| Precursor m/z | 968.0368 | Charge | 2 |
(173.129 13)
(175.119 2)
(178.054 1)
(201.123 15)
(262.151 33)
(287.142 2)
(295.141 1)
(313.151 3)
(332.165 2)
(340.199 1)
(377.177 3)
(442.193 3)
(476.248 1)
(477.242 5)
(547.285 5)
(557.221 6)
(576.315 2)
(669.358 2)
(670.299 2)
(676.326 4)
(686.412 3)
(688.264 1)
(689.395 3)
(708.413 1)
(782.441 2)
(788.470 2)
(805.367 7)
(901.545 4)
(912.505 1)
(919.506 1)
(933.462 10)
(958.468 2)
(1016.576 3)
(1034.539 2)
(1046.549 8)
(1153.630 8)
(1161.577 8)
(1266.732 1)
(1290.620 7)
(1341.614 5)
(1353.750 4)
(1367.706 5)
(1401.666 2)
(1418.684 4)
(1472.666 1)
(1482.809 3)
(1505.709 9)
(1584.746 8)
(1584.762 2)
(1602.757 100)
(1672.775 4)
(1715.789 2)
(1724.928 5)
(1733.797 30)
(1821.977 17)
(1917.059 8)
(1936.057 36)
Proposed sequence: IPGGKESIHDIVLVGGSTR - 99%
Modified residues: none | Molecular formula: C84H143N25O27 | Mass error: +0.3 ppm | Bond coverage: 13 of 18 | Protein: Uncharacterized protein (NEMVEDRAFT_v1g189485, A7SG65) | Location: 326-344 | Organism: Nematostella vectensis | Observed mass: 1934.059 Da
Peak identities: y1 at 175.119, y5 at 477.242, y6 at 576.315, b7 at 669.358, y7 at 689.395, b8 at 782.441, y8 at 788.470, y9 at 901.545, b9 at 919.506, y10 at 1016.576, b10 at 1034.539, y11 at 1153.630, y12 at 1266.732, y13 at 1353.750, y14 at 1482.809, y17 at 1724.928, y18 at 1821.977

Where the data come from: The sample originates from Nematostella vectensis. Protease used: trypsin. Instrument used: Q Exactive. Note that fragments of known charge are reported as if singly charged.